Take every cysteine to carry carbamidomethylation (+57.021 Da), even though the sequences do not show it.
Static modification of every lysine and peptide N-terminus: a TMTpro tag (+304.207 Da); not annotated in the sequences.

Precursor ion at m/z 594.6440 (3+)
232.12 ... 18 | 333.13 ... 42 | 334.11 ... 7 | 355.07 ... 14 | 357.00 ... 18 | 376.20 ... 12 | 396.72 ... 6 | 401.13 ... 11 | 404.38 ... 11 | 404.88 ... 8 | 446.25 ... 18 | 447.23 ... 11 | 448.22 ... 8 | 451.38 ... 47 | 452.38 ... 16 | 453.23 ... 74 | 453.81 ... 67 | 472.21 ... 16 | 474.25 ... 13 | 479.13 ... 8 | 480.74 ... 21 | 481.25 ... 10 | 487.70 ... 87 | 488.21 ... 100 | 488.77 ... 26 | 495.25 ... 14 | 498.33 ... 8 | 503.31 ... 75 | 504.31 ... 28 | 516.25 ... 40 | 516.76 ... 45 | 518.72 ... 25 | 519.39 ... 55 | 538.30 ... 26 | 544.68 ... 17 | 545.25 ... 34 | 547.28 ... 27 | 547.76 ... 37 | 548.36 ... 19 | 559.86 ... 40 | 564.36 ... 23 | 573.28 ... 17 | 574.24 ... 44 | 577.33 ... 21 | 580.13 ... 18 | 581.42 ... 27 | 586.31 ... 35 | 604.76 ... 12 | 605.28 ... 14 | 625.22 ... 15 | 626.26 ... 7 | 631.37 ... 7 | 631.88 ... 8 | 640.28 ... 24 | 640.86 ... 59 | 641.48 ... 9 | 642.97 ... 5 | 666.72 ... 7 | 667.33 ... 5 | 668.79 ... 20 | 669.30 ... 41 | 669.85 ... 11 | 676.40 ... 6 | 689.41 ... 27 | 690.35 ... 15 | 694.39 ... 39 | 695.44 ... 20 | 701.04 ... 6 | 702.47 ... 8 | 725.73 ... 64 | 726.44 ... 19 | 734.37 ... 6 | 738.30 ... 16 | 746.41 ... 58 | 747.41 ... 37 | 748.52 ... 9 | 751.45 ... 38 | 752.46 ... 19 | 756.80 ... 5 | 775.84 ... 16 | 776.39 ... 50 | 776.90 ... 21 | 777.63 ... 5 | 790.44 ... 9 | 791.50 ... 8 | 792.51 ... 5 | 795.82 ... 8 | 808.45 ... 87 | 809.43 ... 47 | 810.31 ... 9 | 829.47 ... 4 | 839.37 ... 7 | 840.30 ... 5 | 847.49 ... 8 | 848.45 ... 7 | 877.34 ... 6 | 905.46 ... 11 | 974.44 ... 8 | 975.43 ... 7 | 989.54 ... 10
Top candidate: FEIGGPMGDAGLTGR - 0.99
Modified residues: only the fixed ones | Protein: S-adenosylmethionine synthase (metK, A0ABY3WMX8) | Taxon: Streptomyces formicae | Measured neutral mass: 1780.910 Da | Order taken from the database: F1-E2, G14-R15
Interpreted peaks:
232.12: y2
333.13: y3
446.25: y4
488.21: y10 2+
503.31: y5
504.31: y5 M+1
516.25: y11 2+
518.72: b7 2+
538.30: b8-H2O 2+
545.25: y12 2+
547.76: b8 2+
574.24: y6
581.42: b2
605.28: b9 2+
631.37: b10-H2O 2+
640.28: b10 2+
669.30: b11 2+
676.40: b3-H2O
689.41: y7
690.35: y7 M+1
694.39: b3
695.44: b3 M+1
725.73: b12 2+
746.41: y8
751.45: b4
752.46: b4 M+1
776.39: b13 2+
790.44: b5-H2O
808.45: b5
809.43: b5 M+1
877.34: y9
905.46: b6
974.44: y10

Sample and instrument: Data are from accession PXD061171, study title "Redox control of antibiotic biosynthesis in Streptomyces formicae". The material is from Streptomyces formicae. Recorded for this sample: material: whole-cell biomass; medium: SFM agar; time: 5 days growth. The protein sample was treated with trypsin for digestion. Data were collected with CID fragmentation on Orbitrap Eclipse. MS2 resolution: low (0.5 m/z tolerance).